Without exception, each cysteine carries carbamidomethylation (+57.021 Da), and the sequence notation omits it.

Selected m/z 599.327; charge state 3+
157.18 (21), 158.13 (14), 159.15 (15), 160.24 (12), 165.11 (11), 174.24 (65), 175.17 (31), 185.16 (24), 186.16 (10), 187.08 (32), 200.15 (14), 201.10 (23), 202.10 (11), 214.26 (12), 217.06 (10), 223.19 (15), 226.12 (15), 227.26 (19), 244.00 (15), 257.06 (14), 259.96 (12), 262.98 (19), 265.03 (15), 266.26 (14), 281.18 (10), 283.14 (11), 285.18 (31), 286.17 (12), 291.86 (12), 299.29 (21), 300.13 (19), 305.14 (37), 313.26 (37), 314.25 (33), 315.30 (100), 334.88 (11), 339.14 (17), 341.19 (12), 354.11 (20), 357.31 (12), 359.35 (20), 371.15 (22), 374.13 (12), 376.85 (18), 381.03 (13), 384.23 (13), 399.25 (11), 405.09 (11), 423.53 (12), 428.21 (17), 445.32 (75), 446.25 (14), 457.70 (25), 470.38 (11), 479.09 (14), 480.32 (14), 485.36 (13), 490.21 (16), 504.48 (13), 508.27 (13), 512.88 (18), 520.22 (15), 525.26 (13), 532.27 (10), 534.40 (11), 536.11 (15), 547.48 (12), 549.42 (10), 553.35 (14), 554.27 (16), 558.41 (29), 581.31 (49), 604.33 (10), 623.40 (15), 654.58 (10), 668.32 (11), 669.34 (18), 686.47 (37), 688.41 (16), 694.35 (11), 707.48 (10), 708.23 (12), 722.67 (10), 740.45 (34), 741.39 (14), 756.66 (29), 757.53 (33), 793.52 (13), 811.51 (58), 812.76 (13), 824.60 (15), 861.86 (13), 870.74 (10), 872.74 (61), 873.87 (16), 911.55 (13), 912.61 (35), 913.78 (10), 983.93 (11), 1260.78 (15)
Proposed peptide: ASVKPDAAAIDAQLAQAR
Confidence: high
Lower-ranked matches: n/a
Modifications: none
Monoisotopic mass: 1794.9588 Da
Intensity explained: 22%
Bond coverage: 7 of 17
From protein: Peptidyl-prolyl cis-trans isomerase C (DR_1063, Q9RVG6)
Residues: 119-136
Species: Deinococcus radiodurans
Neutral mass: 1794.959 Da
Order not shown by the fragments: A1-S2, V3-A8, A9-D11, A15-A17
Identified fragments: 175.17: y1, 445.32: y4, 558.41: y5, 686.47: y6, 757.53: y7, 159.15: b2, 740.45: b8, 157.18: y1-H2O, 581.31: b6-NH3, 793.52: b9-H2O, 811.51: b9 or b17++, 446.25: y4 M+1, 741.39: b8 M+1

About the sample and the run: For digestion, trypsin was used. Dissociation method: HCD. Fragment tolerance: 0.5 m/z.